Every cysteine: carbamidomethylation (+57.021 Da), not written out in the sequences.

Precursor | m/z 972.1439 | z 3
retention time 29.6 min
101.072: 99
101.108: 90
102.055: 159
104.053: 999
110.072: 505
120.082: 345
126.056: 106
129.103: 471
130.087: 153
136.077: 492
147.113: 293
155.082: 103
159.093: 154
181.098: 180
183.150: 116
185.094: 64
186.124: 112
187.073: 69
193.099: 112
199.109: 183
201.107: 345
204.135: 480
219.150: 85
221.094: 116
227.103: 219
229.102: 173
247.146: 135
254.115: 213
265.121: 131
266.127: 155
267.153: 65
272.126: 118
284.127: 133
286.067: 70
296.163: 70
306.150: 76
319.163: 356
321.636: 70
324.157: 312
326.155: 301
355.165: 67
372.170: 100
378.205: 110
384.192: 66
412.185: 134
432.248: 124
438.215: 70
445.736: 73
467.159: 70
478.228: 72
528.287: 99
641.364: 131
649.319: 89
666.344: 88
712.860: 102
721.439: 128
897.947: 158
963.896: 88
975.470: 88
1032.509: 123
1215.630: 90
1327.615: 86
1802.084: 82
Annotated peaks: 147.113 (y1), 204.135 (y2), 319.163 (y3), 432.248 (y4), 666.344 (y6), 229.102 (b2), 326.155 (b3), 129.103 (y1-H2O), 130.087 (y1-NH3), 186.124 (y2-H2O), 649.319 (y6-NH3), 201.107 (a2), 155.082 (int. PG), 185.094 (int. SP), 187.073 (int. GE), 199.109 (int. PE-CO), 227.103 (int. PE), 266.127 (int. HQ), 284.127 (int. EPG), 324.157 (int. PPE), 372.170 (int. AWN), 412.185 (int. PGEQ), 101.072 (immonium Q), 101.108 (immonium K), 102.055 (immonium E), 104.053 (immonium M), 110.072 (immonium H), 136.077 (immonium Y), 159.093 (immonium W)
Shortlist:
  MPPEPGEQSPIHQIQHAWNAAYIDGK (fairly high)
Formula: C130H192N36O39S
Theoretical neutral mass: 2913.3868 Da
Cleavages seen: 7 of 25
Measured neutral mass: 2913.410 Da
Stretches of unproven order: M1-P2, E4-A20, A21-Y22

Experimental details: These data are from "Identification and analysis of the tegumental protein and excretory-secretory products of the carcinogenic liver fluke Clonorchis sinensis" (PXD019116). Organisms in this study: Rattus norvegicus and Clonorchis sinensis. Recorded for this sample: time: adult stage. Protein digestion was performed with trypsin. The instrument in this experiment was LTQ Orbitrap Elite.